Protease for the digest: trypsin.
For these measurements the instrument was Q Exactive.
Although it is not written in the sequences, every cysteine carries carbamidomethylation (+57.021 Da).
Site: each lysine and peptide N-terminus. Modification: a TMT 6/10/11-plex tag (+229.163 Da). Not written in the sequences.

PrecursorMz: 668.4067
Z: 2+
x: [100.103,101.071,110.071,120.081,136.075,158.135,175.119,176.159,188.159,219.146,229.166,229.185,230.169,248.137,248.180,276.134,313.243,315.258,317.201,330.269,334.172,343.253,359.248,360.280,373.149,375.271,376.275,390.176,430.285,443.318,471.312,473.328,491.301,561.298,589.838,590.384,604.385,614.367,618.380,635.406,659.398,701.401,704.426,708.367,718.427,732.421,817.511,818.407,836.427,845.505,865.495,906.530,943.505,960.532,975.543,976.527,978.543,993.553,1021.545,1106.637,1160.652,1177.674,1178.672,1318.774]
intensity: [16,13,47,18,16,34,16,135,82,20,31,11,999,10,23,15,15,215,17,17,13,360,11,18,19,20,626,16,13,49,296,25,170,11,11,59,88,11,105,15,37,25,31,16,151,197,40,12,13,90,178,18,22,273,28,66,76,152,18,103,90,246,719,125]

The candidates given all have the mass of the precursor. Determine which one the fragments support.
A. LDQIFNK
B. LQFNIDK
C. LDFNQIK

B (LQFNIDK).

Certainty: firm
Assignments:
101.071  Q immonium
120.081  F immonium
230.169  whole tag
248.137  int(QF-CO)
276.134  int(QF)
315.258  a1
343.253  b1
359.248  y1-NH3
376.275  y1
390.176  int(QFN)
443.318  a2
471.312  b2
491.301  y2
590.384  a3
604.385  y3
618.380  b3
659.398  prec-H2O²⁺
701.401  y4-NH3
704.426  a4
718.427  y4
732.421  b4
817.511  a5
845.505  b5
865.495  y5
943.505  b6-NH3
960.532  b6
975.543  y6-H2O
976.527  y6-NH3
993.553  y6